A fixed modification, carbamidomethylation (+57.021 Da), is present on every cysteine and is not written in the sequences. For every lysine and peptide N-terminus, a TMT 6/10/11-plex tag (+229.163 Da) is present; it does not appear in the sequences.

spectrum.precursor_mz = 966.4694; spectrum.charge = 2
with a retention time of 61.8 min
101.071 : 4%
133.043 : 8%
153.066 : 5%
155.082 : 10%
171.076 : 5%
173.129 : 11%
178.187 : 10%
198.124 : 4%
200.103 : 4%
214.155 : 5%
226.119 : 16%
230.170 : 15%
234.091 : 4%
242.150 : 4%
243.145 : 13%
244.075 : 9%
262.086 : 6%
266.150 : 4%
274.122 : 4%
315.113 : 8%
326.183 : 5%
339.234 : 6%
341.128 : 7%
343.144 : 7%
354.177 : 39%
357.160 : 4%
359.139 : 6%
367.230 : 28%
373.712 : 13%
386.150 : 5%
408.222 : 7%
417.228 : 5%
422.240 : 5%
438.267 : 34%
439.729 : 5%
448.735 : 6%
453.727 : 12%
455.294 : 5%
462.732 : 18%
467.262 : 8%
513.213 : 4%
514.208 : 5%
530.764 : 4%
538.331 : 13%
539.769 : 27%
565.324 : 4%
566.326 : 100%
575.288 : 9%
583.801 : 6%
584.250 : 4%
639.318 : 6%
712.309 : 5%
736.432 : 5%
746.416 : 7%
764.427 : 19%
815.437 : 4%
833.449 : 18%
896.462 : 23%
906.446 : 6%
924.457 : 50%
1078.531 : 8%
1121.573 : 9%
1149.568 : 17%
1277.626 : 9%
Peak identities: 101.071 -> imm. Q, 133.043 -> imm. C(cam), 155.082 -> int. PG, 198.124 -> int. QP-CO, 200.103 -> int. AQ, 214.155 -> int. QL-CO, 226.119 -> int. QP, 230.170 -> cleaved tag, 234.091 -> int. TC-CO, 242.150 -> int. QL, 244.075 -> int. TC-H2O, 262.086 -> int. TC, 274.122 -> int. LC, 315.113 -> int. CPG, 339.234 -> a1, 341.128 -> int. PTC-H2O, 354.177 -> int. PGAQ, 359.139 -> int. PTC, 367.230 -> b1, 386.150 -> int. CPGA, 438.267 -> b2, 467.262 -> int. PGAQL, 513.213 -> int. PTCPG, 530.764 -> b8-H2O^2, 538.331 -> a3, 539.769 -> b8^2, 566.326 -> b3, 575.288 -> b9^2, 584.250 -> int. PTCPGA, 639.318 -> b10^2, 736.432 -> a5, 746.416 -> b5-H2O, 764.427 -> b5, 896.462 -> a6, 906.446 -> b6-H2O, 924.457 -> b6, 1078.531 -> b8, 1121.573 -> a9, 1149.568 -> b9, 1277.626 -> b10
Putative IDs: {"HAQPTCPGAQLCTVY": "99%"}
Mods: only the fixed ones
Formula: C80[13C]4H131N22[15N]O25S2
Error: +0.5 ppm
Explained intensity: 75%
Cleavages seen: 8 of 14
Observed mass: 1930.924 Da
Peptide ends: one end was not made by the enzyme
Order not fixed by the main ion series: P4-T5, P7-G8, L11-Y15

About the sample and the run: The specimen is from Homo sapiens. The peptides result from digestion with trypsin. Recorded with HCD fragmentation (instrument: Q Exactive).